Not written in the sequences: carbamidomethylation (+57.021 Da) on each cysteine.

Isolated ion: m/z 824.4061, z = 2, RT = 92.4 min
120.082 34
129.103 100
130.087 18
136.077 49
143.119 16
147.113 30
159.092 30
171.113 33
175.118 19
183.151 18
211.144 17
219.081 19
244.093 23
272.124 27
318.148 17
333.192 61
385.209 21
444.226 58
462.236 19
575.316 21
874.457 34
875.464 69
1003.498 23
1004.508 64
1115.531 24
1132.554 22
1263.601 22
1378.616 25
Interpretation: LGVDMQ[+0.9840]EGEIIEWK - 50%
Neutral mass: 1646.798 Da
Ion assignments:
* 129.103 = y1-H2O+
* 333.192 = y2+
* 444.226 = y3-H2O+
* 874.457 = y7+
* 171.113 = b2+
* 147.113 = y1+
* 159.092 = immonium W
* 272.124 = internal-GVD
* 1378.616 = y11+
* 1115.531 = y9-NH3+
* 1003.498 = y8+
* 1132.554 = y9+
* 1263.601 = y10+
* 385.209 = b4+
* 575.316 = y4+
* 462.236 = y3+
* 130.087 = y1-NH3+
* 143.119 = a2+

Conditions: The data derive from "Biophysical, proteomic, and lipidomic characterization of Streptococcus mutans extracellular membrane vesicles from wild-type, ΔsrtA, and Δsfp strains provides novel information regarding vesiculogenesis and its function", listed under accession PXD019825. Source organism: Streptococcus mutans serotype C. Sample details: material: cytoplasmic membrane; medium: Terleckyj defined medium; genotype: srtA deletion. The digest was prepared with trypsin. The instrument in this experiment was Q Exactive HF.